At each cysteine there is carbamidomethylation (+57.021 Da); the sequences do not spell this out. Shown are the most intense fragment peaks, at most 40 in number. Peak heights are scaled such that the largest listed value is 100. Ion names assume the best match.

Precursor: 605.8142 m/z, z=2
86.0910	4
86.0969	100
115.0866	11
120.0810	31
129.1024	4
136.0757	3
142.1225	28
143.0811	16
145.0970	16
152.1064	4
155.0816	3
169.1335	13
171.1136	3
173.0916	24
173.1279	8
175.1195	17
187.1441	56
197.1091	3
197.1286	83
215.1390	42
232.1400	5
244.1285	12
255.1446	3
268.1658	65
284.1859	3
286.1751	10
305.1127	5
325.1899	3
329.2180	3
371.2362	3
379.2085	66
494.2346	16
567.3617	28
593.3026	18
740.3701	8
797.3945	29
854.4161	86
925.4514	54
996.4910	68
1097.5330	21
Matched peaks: 175.1195 [y1+ +R]; 232.1400 [y2+ +G]; 379.2085 [y3+ +F]; 494.2346 [y4+ +D]; 593.3026 [y5+ +V]; 740.3701 [y6+ +F]; 797.3945 [y7+ +G]; 854.4161 [y8+ +G]; 925.4514 [y9+ +A]; 996.4910 [y10+ +A]; 1097.5330 [y11+ +T]; 215.1390 [b2+ +IT]; 286.1751 [b3+ +A]; 197.1286 [b2-H2O+]; 268.1658 [b3-H2O+]; 187.1441 [a2+]; 115.0866 [int(AA-CO)]; 143.0811 [int(AA)]; 145.0970 [int(TA-CO)]; 155.0816 [int(TA-H2O)]; 173.0916 [int(TA)]; 244.1285 [int(TAA)]; 86.0969 [immonium L/I]; 120.0810 [immonium F]
Candidates:
1. ITAAGGFVDFGR (confidence 99%)
Mods: none | Chemical formula: C55H83N15O16 | Monoisotopic mass: 1209.6142 Da | Precursor mass error: -0.3 ppm | Cleavages seen: 11 of 11 | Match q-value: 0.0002

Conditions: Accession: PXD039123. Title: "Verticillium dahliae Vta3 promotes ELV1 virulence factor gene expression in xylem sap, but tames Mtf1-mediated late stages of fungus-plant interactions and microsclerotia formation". Sample organism: Verticillium dahliae JR2. Sample details: strain: JR2; material: mycelium; medium: potato dextrose medium; time: 5 days growth; extract: GFP-Trap pull-down eluate. Protease used: trypsin. Measured on Q Exactive HF. Fragments with a clear isotope pattern were recalculated as singly charged ions.